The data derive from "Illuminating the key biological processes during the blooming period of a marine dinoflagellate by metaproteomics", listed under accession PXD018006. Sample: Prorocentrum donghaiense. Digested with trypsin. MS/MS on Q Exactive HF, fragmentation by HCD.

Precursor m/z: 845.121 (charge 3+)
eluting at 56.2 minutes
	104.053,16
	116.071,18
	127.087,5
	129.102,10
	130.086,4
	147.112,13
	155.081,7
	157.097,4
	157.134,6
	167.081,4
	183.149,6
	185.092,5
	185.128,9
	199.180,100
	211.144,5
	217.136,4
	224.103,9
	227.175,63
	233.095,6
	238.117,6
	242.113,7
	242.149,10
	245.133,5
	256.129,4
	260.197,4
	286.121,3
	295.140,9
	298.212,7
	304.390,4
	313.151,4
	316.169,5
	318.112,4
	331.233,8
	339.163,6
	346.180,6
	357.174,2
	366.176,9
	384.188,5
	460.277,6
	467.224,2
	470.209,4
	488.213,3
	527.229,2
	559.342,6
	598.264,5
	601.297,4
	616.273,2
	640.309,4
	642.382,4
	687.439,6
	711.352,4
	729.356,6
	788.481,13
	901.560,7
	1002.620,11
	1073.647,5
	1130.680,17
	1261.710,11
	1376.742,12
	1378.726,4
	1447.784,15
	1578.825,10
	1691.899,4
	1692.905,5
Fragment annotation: 147.112 is y1 +K | 260.197 is y2 +L | 331.233 is y3 +A | 460.277 is y4 +E | 559.342 is y5 +V | 687.439 is y6 +K | 788.481 is y7 +T | 901.560 is y8 +I | 1002.620 is y9 +T | 1073.647 is y10 +A | 1130.680 is y11 +G | 1261.710 is y12 +M | 1376.742 is y13 +D | 1447.784 is y14 +A | 1578.825 is y15 +M | 1691.899 is y16 +L | 227.175 is b2 +IL | 298.212 is b3 +A | 129.102 is y1-H2O | 130.086 is y1-NH3 | 199.180 is a2 | 127.087 is int. GP-CO | 155.081 is int. GP | 157.097 is int. PS-CO | 157.134 is int. LA-CO | 167.081 is int. PS-H2O | 185.092 is int. PS | 185.128 is int. LA | 217.136 is int. ML-CO | 224.103 is int. GPS-H2O | 233.095 is int. TM | 238.117 is int. PSA-H2O | 242.113 is int. GPS | 242.149 is int. LAG | 245.133 is int. ML | 256.129 is int. PSA | 313.151 is int. AGPS | 316.169 is int. LMA | 318.112 is int. MAD | 346.180 is int. TML | 357.174 is int. PSAT | 488.213 is int. PSATM | 601.297 is int. PSATML | 104.053 is Imm-M | 1692.905 is y16 iso1
Assignment: ILAGPSATMLMADMGATITKVEALK 0.99
PTMs: none; Formula: C110H193N27O34S3; Bonds covered: 18 of 24; Precursor neutral mass: 2532.341 Da; Order taken from the database: G4-M9